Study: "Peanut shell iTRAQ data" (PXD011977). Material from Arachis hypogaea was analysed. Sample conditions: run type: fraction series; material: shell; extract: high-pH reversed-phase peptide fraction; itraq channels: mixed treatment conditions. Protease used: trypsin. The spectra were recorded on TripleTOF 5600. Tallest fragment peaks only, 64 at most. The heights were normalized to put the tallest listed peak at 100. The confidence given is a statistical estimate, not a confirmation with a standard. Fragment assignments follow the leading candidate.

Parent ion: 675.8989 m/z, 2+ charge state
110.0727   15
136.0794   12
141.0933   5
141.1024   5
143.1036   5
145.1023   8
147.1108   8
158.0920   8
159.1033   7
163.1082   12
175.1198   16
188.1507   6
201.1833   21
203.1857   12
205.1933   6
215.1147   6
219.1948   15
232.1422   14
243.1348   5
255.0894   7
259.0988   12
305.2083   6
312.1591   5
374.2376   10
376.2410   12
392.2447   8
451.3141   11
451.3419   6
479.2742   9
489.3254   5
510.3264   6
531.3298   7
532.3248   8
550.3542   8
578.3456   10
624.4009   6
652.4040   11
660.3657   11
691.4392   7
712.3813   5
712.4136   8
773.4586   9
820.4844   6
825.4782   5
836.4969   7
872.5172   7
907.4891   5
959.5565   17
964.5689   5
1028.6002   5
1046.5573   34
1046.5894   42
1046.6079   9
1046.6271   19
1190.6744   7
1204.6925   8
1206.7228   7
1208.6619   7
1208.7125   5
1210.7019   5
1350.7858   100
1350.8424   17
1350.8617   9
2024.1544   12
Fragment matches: y1 +R at 175.1198; y2 +G at 232.1422; y5 +SIV at 531.3298; y6 +E at 660.3657; y7 +L at 773.4586; y8 +V at 872.5172; y9 +S at 959.5565; b1 +(+304.21)-S at 392.2447; b2 +S at 479.2742; b3 +V at 578.3456; b4 +L at 691.4392; b5 +E at 820.4844; b6 +S at 907.4891; y1-NH3 at 158.0920; y2-NH3 at 215.1147; a3 at 550.3542
Match: (+304.21)-SSVLESIVGR
ID confidence: 0.99
Modifications: an iTRAQ 8-plex tag on the N-terminus | Formula: C51[13C]7H103N16[15N]O19 | Bond coverage: 8 of 9 | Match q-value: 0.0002 | Measured neutral mass: 1349.783 Da